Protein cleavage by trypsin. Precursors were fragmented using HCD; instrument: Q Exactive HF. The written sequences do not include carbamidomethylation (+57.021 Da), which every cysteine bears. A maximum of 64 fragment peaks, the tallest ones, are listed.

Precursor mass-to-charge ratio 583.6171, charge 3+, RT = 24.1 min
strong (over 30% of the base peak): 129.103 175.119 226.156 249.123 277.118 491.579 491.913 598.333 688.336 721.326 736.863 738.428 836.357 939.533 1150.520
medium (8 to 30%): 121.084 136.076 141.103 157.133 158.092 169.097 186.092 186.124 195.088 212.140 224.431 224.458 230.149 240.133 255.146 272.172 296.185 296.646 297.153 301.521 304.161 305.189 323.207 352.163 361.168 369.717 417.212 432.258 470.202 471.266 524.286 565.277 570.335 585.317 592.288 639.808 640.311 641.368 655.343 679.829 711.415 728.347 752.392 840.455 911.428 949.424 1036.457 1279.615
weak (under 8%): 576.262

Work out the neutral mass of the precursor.
With 1.00728 as the proton mass, (m/z − 1.00728) × 3 = 1747.829 Da.

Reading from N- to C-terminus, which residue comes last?
The residue is arginine (R).

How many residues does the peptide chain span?
Residues: 14.

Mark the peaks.
249.123	a2
736.863	y12^2+
175.119	y1
688.336	y11^2+
491.913	y12^3+ isotope
836.357	y6
491.579	y12^3+
226.156	int PK
277.118	b2
1150.520	y9
721.326	y5
352.163	y5-H2O^2+
296.646	y4^2+
640.311	y10^2+ isotope
304.161	y2
592.288	y4
639.808	y10^2+
679.829	y11-NH3^2+
524.286	int PPKNS
323.207	int PPK
655.343	int PKNSID
158.092	y1-NH3
432.258	y3
728.347	y12-NH3^2+
361.168	y5^2+

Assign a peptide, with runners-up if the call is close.
FEPPKNSIDECKER (secure)